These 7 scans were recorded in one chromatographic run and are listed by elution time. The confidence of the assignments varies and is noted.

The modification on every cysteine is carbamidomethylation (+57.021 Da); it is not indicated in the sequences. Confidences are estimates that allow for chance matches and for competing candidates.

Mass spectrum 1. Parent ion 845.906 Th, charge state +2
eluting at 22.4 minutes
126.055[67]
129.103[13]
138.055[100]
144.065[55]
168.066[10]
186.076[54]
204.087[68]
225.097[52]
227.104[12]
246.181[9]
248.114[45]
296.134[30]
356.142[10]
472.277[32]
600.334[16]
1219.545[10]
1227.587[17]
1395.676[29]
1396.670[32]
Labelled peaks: 246.181 y2, 472.277 y4, 600.334 y6, 1227.587 y12, 1395.676 y14, 225.097 b2, 296.134 b3, 1219.545 b13, 129.103 y1-H2O, 1396.670 y14 M+1
Sequence: HSAPAPQEASN[Deamidated]GAPEVK
Est. probability: 0.85

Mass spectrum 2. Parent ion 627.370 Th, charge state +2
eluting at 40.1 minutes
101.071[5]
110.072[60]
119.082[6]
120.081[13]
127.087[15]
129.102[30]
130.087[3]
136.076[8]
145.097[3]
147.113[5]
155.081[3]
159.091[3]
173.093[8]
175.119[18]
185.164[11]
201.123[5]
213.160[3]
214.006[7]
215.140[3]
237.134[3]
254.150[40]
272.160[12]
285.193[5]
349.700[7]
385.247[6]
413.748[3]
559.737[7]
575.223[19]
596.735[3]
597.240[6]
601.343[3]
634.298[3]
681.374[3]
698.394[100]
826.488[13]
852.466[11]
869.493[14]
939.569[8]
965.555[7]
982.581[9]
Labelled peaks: 175.119 y1, 601.343 y5, 698.394 y6, 349.700 y6²⁺, 869.493 y7, 982.581 y8, 173.093 b2, 272.160 b3, 385.247 b4, 681.374 y6-NH3, 852.466 y7-NH3, 965.555 y8-NH3, 155.081 b2-H2O, 254.150 b3-H2O, 145.097 a2, 185.164 int VI-CO, 201.123 int TV, 213.160 int VI, 285.193 int IK[Carbamyl], 101.071 Imm-Q
Sequence: ATVIK[Carbamyl]PNQAIR
Est. probability: 0.90

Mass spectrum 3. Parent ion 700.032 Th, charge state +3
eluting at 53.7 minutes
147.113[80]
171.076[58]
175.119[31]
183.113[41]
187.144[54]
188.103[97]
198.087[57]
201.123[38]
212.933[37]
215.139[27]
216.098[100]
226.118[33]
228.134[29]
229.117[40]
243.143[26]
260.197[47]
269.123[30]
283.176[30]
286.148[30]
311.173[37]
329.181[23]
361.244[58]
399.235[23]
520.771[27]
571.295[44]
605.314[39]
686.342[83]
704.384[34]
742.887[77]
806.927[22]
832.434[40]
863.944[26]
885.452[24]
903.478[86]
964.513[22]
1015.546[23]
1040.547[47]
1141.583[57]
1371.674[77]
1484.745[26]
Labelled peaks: 147.113 y1, 260.197 y2, 361.244 y3, 605.314 y5, 704.384 y6, 832.434 y7, 903.478 y8, 520.771 y9²⁺, 1141.583 y10, 571.295 y10²⁺, 1371.674 y12, 686.342 y12²⁺, 1484.745 y13, 742.887 y13²⁺, 885.452 y15²⁺, 216.098 b2, 329.181 b3, 198.087 b2-H2O, 311.173 b3-H2O, 188.103 a2, 187.144 int TL-CO, 201.123 int VE-CO, 215.139 int TL, 228.134 int LN, 229.117 int VE, 286.148 int NK[Carbamyl], 399.235 int LNK[Carbamyl]
Sequence: NTLNK[Carbamyl]ITETHAQVEDTLK
Est. probability: 0.85

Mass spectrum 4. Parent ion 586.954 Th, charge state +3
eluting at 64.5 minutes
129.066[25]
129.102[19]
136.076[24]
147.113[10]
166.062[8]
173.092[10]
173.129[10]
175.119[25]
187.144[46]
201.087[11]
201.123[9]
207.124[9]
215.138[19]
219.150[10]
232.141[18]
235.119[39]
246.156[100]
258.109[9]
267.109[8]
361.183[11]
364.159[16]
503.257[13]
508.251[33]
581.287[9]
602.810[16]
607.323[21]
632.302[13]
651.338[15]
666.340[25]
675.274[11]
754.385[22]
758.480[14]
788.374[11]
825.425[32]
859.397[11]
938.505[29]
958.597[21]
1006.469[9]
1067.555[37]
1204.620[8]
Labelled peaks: 175.119 y1, 246.156 y2, 361.183 y3, 508.251 y4, 607.323 y5, 754.385 y6, 825.425 y7, 938.505 y8, 1067.555 y9, 1204.620 y10, 602.810 y10²⁺, 651.338 y11²⁺, 129.066 b2, 258.109 b3, 173.092 int AD[Methyl]-CO, 201.087 int AD[Methyl], 207.124 int PH-CO, 235.119 int PH, 267.109 int HE, 364.159 int EPH
Sequence: GAD[Methyl]AEPHEIAFVFDAR
Est. probability: 0.85

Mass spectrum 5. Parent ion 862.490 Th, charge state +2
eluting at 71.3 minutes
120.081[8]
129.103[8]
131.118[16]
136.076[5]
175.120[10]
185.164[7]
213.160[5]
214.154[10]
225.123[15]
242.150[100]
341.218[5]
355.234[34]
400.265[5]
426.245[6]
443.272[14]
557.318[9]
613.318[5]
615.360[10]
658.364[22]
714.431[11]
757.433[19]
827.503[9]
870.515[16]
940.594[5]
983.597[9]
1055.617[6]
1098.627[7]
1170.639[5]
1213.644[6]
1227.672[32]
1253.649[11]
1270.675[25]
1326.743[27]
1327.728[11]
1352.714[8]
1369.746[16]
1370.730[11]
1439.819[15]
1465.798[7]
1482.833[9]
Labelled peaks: 175.120 y1, 443.272 y3, 557.318 y4, 658.364 y5, 757.433 y6, 870.515 y7, 983.597 y8, 1098.627 y9, 1213.644 y10, 1270.675 y11, 1369.746 y12, 1482.833 y13, 242.150 b2, 355.234 b3, 426.245 y3-NH3, 1253.649 y11-NH3, 1352.714 y12-NH3, 1465.798 y13-NH3, 225.123 b2-NH3, 214.154 a2, 185.164 int IV-CO, 213.160 int IV, 341.218 int QIV
Sequence: IQIVGDDLLVTNPK[Carbamyl]R
Est. probability: 0.90

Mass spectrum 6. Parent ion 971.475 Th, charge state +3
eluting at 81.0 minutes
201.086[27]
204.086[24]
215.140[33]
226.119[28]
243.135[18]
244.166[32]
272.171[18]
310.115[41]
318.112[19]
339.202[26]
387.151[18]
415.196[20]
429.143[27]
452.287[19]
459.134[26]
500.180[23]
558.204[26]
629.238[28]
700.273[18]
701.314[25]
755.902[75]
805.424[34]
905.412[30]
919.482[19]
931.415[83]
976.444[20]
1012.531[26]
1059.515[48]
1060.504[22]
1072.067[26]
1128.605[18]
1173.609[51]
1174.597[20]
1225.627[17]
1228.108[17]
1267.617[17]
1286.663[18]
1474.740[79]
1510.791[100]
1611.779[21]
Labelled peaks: 1474.740 y13, 1611.779 y14, 310.115 b3, 1060.504 b18²⁺
Sequence: DGHFSMFLNLHHPEITGWMESVLGR selected as M+2
Est. probability: 0.55

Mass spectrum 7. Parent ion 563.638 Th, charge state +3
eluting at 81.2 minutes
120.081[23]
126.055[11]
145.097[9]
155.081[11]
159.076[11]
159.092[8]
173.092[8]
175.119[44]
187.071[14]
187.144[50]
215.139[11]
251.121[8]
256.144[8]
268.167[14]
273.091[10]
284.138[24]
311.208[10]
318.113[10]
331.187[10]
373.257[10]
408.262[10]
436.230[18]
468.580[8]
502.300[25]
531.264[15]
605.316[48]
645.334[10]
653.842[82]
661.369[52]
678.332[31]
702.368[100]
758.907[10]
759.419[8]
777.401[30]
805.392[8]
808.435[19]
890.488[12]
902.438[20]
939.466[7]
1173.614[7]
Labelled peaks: 175.119 y1, 373.257 y3, 502.300 y4, 605.316 y10²⁺, 653.842 y11²⁺, 702.368 y12²⁺, 468.580 y12³⁺, 758.907 y13²⁺, 173.092 b2, 645.334 y11-NH3²⁺, 155.081 b2-H2O, 268.167 b3-H2O, 145.097 a2, 187.144 int TI-CO, 215.139 int TI, 120.081 Imm-F
Sequence: ATIPPPVNIFDEVVR with a sodium ion in place of a proton (+21.982 Da); the site is not settled
Est. probability: 0.90

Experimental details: The sample material stems from Dreissena polymorpha. The study looks for immune proteins of the zebra mussel Dreissena polymorpha by exposing pooled hemolymph ex vivo for 4 h to the protozoan Cryptosporidium parvum or to RNA poly I:C (a virus mimic), against unexposed controls. Hemocytes and plasma were analysed separately by label-free shotgun proteomics, with five replicates per condition and compartment. Proteins were cut into peptides with trypsin. The mass spectrometer was Q Exactive HF.